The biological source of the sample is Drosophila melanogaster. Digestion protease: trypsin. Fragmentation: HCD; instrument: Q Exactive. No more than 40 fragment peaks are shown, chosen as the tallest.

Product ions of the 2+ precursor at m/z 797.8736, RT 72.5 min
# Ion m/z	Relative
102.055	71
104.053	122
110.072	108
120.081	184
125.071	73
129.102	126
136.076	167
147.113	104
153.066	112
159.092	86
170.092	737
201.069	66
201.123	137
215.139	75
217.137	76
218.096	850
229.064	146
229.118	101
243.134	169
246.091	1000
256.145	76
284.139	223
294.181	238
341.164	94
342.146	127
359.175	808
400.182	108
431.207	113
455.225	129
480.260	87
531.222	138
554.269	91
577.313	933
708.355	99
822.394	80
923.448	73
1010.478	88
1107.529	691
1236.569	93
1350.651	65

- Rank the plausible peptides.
  NMLEPSTNMPWFK - high, 99%

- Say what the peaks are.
  - 246.091: b2
- 577.313: y4
- 218.096: a2
- 359.175: b3
- 1107.529: y9
- 294.181: y2
- 284.139: internal PW
- 120.081: immonium F
- 243.134: internal LE
- 229.064: b2-NH3
- 531.222: internal PSTNM
- 342.146: b3-NH3
- 129.102: y1-H2O
- 104.053: immonium M
- 431.207: internal PWF
- 400.182: internal PSTN
- 147.113: y1
- 708.355: y5
- 341.164: b3-H2O
- 1236.569: y10
- 554.269: y9^2
- 1010.478: y8
- 480.260: y3
- 159.092: immonium W
- 822.394: y6
- 256.145: internal PW-CO
- 215.139: internal LE-CO
- 923.448: y7
- 102.055: immonium E

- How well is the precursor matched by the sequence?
  The m/z should be 797.8733 in theory, so the error is +0.4 ppm.

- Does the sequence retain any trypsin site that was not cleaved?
  No, none.

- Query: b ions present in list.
  b2 and b3.